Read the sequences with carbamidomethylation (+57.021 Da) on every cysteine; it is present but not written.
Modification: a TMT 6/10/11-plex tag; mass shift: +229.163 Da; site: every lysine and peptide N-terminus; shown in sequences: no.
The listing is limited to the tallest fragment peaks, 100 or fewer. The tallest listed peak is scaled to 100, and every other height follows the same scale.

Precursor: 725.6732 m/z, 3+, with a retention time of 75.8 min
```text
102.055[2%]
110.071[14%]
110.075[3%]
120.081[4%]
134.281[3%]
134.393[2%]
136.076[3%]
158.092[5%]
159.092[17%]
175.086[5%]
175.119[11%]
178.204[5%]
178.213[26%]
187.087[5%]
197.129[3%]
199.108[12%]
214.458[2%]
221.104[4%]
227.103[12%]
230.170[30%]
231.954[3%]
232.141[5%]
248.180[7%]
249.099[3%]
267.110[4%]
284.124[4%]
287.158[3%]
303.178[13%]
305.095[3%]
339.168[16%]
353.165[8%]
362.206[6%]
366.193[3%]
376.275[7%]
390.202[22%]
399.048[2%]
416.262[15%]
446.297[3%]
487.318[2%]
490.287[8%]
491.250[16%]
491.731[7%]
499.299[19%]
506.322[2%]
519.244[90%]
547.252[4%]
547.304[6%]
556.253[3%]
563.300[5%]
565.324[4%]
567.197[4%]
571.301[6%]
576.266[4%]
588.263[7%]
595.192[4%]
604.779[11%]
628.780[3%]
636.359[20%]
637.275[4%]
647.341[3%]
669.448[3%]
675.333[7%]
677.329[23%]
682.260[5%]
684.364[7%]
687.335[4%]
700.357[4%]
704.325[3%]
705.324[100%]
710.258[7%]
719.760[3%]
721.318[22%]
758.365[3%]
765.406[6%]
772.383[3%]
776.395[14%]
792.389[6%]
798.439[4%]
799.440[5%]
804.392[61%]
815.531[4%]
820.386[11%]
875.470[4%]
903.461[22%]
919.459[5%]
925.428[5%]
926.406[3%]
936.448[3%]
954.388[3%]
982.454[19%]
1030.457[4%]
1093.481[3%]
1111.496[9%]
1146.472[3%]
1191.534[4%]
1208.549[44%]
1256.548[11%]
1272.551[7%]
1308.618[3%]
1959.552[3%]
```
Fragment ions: 705.324 [b3], 519.244 [b2], 804.392 [b4], 1208.549 [y11-CH4SO], 230.170 [tag ion], 677.329 [a3], 390.202 [b1], 903.461 [b5], 636.359 [y6-CH4SO], 499.299 [y5-CH4SO], 982.454 [y9-CH4SO], 159.092 [Imm-W], 491.250 [a2], 416.262 [y4], 776.395 [a4], 110.071 [Imm-H], 303.178 [y3], 199.108 [int PE-CO], 227.103 [int PE], 175.119 [y1], 1111.496 [y10-CH4SO], 710.258 [int PEGCEH], 1272.551 [y11], 765.406 [y7-CH4SO], 362.206 [a1], 232.141 [y2], 925.428 [y8-CH4SO], 158.092 [y1-NH3], 563.300 [y5], 700.357 [y6], 875.470 [a5], 284.124 [int PEG], 267.110 [int EH], 249.099 [int EH-H2O], 197.129 [int VP], 102.055 [Imm-E]
Proposed peptides:
1) CEWVVPEGCEHM(ox)LAGR, 80%
2) CEWVVP(ox)EGCEHMLAGR, 15%
These differ only in where the modification sits.
Species: Felis catus

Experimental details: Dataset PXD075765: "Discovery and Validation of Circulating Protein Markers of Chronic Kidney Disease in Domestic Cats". organism=Felis catus. The study sought serum protein biomarkers for early detection of chronic kidney disease in domestic cats. Serum from cats with chronic kidney disease and healthy control cats was profiled by shotgun proteomics in two independent cohorts. The digestion used trypsin. The instrument used was Orbitrap Fusion Lumos.